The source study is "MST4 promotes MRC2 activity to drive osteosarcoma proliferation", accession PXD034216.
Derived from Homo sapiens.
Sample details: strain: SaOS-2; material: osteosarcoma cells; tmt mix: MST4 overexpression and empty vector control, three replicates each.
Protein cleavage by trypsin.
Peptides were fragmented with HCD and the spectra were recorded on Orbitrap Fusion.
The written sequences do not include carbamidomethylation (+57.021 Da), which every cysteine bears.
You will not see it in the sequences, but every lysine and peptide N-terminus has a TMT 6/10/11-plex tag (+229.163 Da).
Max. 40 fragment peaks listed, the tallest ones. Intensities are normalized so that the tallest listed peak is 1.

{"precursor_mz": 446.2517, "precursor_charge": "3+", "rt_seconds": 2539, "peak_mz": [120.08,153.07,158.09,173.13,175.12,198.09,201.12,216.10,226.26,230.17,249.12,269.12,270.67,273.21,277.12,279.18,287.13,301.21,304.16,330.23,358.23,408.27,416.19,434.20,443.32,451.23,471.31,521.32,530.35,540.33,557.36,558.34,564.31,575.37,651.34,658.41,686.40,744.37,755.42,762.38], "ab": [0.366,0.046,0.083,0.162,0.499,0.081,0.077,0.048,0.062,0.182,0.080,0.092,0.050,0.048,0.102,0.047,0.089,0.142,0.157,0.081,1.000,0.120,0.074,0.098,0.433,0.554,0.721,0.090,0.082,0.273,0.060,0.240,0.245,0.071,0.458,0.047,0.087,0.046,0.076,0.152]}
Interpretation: AGLSQSLFER (0.99)
Mods: only the fixed ones; Elemental formula: C56[13C]4H98N15[15N]O18; Mass error: -1.3 ppm; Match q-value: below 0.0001; Taxon: Homo sapiens; Stretches of unproven order: none
Fragment matches:
immonium F: 120.08
y1-NH3: 158.09
internal LS-CO: 173.13
y1: 175.12
internal SQ-H2O: 198.09
internal LS: 201.12
internal SQ: 216.10
tag ion: 230.17
internal FE-CO: 249.12
a1: 273.21
internal FE: 277.12
y2-NH3: 287.13
b1: 301.21
y2: 304.16
a2: 330.23
b2: 358.23
y3-NH3: 434.20
a3: 443.32
y3: 451.23
b3: 471.31
a4: 530.35
b4-H2O: 540.33
b4: 558.34
y4: 564.31
y5: 651.34
a5: 658.41
b5: 686.40
b6-H2O: 755.42
y6-NH3: 762.38